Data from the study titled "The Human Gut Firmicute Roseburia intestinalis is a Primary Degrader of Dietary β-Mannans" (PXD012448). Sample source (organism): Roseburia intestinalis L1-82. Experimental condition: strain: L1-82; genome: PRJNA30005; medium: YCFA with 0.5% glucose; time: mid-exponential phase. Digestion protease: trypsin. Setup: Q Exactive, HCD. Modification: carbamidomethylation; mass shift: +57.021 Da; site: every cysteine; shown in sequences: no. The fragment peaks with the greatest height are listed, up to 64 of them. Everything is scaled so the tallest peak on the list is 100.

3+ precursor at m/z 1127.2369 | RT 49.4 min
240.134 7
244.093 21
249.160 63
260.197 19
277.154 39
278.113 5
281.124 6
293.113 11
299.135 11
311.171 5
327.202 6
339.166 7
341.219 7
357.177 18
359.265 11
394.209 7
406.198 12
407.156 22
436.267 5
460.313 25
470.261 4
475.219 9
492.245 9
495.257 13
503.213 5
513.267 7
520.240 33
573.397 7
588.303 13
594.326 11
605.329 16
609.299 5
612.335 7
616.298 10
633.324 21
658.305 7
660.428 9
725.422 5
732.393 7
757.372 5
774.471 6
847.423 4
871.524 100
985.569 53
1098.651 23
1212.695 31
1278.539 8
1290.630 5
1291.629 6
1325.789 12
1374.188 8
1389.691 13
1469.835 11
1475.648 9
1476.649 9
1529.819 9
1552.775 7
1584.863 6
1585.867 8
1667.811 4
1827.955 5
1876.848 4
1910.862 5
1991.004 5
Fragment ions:
y2 260.197
y3 359.265
y4 460.313
y5 573.397
y6 660.428
y7 774.471
y8 871.524
y8^2 436.267
y9 985.569
y10 1098.651
y11 1212.695
y12 1325.789
y14 1469.835
y15 1584.863
y17 1827.955
y18 1991.004
y25^2 1374.188
b2 277.154
b3 406.198
b4 520.240
b5 633.324
b6 732.393
b7 847.423
b11 1290.630
b12 1389.691
b16 1910.862
b4-17 503.213
b5-17 616.298
a2 249.160
a4 492.245
a5 605.329
internal-EN 244.093
internal-YN 278.113
internal-PNS-18 281.124
internal-YE 293.113
internal-PNS 299.135
internal-NIV 327.202
internal-ENI-18 339.166
internal-LNL 341.219
internal-ENI 357.177
internal-YEN 407.156
internal-PNSLT 513.267
internal-PNSLTV 612.335
b11 M+1 1291.629
y15 M+1 1585.867
Best match: LYENIVDEEKGVYNEDGSLNLNPNSLTVLK (99%)
Bonds covered: 22 of 29
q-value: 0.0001
From protein: Glutamine--tRNA ligase (glnS, C7GGI6)
Protein's organism: Roseburia intestinalis
Measured neutral mass: 3378.689 Da
Residues the ladder does not order: L1-Y2, E8-G11, N14-E15, G17-S18, L29-K30